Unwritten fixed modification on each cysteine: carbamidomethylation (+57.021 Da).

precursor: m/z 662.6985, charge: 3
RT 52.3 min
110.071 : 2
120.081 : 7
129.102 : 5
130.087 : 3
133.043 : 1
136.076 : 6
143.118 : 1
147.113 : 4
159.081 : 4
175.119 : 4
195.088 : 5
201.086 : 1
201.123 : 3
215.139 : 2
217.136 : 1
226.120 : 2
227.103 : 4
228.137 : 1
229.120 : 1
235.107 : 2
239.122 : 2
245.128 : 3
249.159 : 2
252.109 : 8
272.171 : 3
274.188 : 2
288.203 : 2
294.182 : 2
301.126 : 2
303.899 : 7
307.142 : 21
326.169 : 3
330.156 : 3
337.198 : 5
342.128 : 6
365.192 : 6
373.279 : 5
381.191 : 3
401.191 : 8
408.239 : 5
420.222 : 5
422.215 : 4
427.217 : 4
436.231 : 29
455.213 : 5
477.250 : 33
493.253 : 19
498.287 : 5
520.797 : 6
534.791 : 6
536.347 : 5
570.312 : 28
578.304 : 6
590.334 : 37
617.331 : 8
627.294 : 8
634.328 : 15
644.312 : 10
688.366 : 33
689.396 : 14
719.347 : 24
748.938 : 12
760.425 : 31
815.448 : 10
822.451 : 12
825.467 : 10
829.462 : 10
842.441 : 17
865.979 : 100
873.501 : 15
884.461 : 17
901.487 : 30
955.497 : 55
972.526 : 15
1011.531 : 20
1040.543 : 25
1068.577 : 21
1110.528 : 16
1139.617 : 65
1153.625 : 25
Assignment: ASPSFGRPLEALAVLGICK
Confidence in the match: high, 99%
Not ruled out: none
Modifications: only the fixed ones | Chemical formula: C89H148N24O25S | Monoisotopic mass: 1985.0768 Da | Cleavages seen: 9 of 18 | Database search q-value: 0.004 | Protein match: SAC domain-containing protein (PPAR00522_LOCUS1288, A0A7S0URE1) | Residues whose order the peaks leave open: A1-P3, S4-F5, G6-L12
Peaks accounted for: 147.113 = y1, 307.142 = y2, 420.222 = y3, 477.250 = y4, 590.334 = y5, 689.396 = y6, 760.425 = y7, 748.938 = y14^2, 865.979 = y16^2, 129.102 = y1-18, 130.087 = y1-17, 228.137 = a3, 120.081 = imm F, 133.043 = imm C(cam)

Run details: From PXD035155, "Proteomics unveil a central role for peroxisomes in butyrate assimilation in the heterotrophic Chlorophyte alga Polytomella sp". Sample source (organism): Polytomella sp. SAG 198.80. Total cell proteins stacked in 12% SDS-PAGE, in-gel trypsin digestion; nanoLC-MS/MS on Ultimate 3000 RSLCnano with C18 column (80 min gradient) and Q Exactive HF; label-free MS1 quantification. Conditions of this sample: strain: SAG 198.80; material: cells; medium: HAP medium with acetate (1 gC/L); time: exponential growth phase. Enzyme: trypsin. Mass spectrometer: Q Exactive HF.